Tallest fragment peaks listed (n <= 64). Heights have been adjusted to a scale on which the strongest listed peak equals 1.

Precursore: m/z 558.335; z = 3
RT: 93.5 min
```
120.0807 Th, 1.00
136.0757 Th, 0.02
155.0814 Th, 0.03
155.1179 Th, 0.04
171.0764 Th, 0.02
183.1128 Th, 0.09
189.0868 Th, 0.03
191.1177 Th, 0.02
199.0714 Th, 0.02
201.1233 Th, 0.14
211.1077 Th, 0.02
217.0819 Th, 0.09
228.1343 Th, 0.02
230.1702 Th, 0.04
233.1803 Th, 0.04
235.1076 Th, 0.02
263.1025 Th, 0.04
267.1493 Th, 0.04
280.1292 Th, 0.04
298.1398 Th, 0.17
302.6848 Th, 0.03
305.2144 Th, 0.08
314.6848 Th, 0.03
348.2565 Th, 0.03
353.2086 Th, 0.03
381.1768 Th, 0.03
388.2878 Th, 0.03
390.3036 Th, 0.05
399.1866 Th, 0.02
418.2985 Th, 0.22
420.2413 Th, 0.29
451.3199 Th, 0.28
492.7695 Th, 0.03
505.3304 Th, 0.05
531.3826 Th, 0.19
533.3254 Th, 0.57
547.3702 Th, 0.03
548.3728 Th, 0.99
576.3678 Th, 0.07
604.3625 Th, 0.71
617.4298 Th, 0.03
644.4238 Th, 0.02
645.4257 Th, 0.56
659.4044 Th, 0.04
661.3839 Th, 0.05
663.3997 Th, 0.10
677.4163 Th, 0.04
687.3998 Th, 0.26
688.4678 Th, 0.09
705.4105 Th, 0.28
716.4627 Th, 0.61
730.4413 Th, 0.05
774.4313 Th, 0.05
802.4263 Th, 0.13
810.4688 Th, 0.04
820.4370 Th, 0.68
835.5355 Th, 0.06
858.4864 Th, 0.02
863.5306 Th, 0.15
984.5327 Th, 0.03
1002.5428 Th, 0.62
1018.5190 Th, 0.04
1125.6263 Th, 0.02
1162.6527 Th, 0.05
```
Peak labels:
mz,ion
451.3199,y1 +K[TMTpro]
548.3728,y2 +P
663.3997,y3 +D
810.4688,y4 +F
418.2985,b1 +[TMTpro]-L
531.3826,b2 +L
645.4257,b3 +N
716.4627,b4 +A
863.5306,b5 +F
1125.6263,b7 +FD
390.3036,a1
617.4298,a3
688.4678,a4
835.5355,a5
228.1343,internal LN
235.1076,internal FD-CO
263.1025,internal FD
120.0807,imm. F
305.2144,cleaved tag
Assignment: [TMTpro]-LLNAFFDPK[TMTpro] - 99%
Modified residues: a TMTpro tag on the N-terminus and a TMTpro tag on K9 | Molecular formula: C68[13C]14H127N13[15N]4O19 | Theoretical neutral mass: 1671.9845 Da | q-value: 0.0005 | Protein match: Oligophrenin-1 (Ophn1, P0CAX5) | Protein's organism: Rattus norvegicus | Measured neutral mass: 1671.983 Da | Order taken from the database: none

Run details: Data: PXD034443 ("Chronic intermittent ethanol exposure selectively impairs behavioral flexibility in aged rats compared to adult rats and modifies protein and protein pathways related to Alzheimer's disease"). Taxon: Rattus norvegicus. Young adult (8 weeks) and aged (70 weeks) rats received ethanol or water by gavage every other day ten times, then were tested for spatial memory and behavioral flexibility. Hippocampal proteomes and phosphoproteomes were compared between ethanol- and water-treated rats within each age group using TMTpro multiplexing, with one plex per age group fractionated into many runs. Sample details: material: hippocampus; time: aged (70 weeks old at start); tmt mix: ethanol gavage and water gavage rats; fraction: 1. Proteins were cut into peptides with trypsin. For these measurements the instrument was Q Exactive HF.